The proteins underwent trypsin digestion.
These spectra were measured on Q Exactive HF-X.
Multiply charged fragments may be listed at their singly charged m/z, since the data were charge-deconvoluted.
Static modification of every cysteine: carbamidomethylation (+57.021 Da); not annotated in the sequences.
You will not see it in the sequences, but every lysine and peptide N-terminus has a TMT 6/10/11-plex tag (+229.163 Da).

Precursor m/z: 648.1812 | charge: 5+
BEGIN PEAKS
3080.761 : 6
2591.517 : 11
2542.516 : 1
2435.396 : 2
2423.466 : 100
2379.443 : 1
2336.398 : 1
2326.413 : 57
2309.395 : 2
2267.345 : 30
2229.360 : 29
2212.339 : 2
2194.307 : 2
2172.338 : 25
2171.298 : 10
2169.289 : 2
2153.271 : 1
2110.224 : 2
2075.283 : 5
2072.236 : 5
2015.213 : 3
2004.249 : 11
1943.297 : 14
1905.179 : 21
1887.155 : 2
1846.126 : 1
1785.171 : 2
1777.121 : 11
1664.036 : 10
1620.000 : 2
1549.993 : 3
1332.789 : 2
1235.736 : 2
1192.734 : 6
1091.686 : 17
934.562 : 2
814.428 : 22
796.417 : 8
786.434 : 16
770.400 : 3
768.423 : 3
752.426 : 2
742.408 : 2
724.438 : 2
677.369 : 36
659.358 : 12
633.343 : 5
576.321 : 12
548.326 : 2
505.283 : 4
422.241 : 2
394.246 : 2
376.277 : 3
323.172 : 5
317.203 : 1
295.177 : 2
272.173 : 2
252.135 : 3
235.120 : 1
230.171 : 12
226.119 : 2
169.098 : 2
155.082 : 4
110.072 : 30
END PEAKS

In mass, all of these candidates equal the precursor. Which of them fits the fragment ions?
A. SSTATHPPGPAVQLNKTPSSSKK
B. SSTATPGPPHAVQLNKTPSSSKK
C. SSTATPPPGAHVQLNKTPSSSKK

A, peptide SSTATHPPGPAVQLNKTPSSSKK.

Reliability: 0.99
Annotated peaks: [(2423.466, "y17"), (2326.413, "y16"), (677.369, "b5"), (110.072, "imm H"), (2229.360, "y15"), (2172.338, "y14"), (814.428, "b6"), (1905.179, "y11"), (1091.686, "y6"), (786.434, "a6"), (576.321, "b4"), (659.358, "b5-18"), (230.171, "whole tag"), (1777.121, "y10"), (2004.249, "y12"), (1664.036, "y9"), (796.417, "b6-18"), (1192.734, "y7"), (2075.283, "y13"), (323.172, "internal PGPA"), (505.283, "b3"), (155.082, "internal PG"), (252.135, "internal PPG"), (1549.993, "y8"), (376.277, "y1"), (2309.395, "y16-17"), (1887.155, "y11-18"), (422.241, "internal PGPAV"), (226.119, "internal GPA"), (548.326, "a4"), (169.098, "internal PA"), (2212.339, "y15-17"), (317.203, "b1"), (235.120, "internal HP"), (2542.516, "y18-18")]